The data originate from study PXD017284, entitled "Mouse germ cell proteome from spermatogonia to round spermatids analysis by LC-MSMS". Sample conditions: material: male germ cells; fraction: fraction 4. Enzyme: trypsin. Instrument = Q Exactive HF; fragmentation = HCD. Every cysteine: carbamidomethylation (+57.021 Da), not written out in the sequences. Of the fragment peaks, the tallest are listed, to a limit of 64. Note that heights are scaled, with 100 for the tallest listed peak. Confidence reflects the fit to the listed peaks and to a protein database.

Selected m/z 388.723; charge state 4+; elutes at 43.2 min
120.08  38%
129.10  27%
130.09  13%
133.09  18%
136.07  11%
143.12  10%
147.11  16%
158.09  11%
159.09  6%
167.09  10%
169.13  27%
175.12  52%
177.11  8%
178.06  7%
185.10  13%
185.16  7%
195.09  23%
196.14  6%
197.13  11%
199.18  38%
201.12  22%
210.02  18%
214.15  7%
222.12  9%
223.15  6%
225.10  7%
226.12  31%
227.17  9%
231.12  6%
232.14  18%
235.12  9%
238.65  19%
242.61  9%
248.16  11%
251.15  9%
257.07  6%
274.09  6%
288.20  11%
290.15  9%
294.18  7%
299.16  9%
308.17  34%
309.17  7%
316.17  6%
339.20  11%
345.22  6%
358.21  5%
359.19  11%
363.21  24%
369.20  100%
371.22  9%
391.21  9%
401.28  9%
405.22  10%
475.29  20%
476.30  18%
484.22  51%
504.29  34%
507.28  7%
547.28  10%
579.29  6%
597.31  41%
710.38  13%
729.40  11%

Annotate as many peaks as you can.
[(175.12, "y1"), (232.14, "y2"), (369.20, "y3"), (185.10, "y3++"), (484.22, "y4"), (242.61, "y4++"), (597.31, "y5"), (299.16, "y5++"), (710.38, "y6"), (308.17, "b3"), (405.22, "b4"), (504.29, "b5"), (729.40, "b7"), (158.09, "y1-NH3"), (143.12, "a2"), (476.30, "a5"), (294.18, "int(PVP)"), (339.20, "int(PQI)"), (391.21, "int(GHPV)")]

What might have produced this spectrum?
{"IGHPVPQIILN(deam)HGR": 0.99}

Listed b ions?
b3, b4, b5 and b7.

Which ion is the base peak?
The peak at m/z 369.20 is the ion y3, which here means the last 3 residues (HGR), charge 1+.

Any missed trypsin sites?
Missed sites: 0.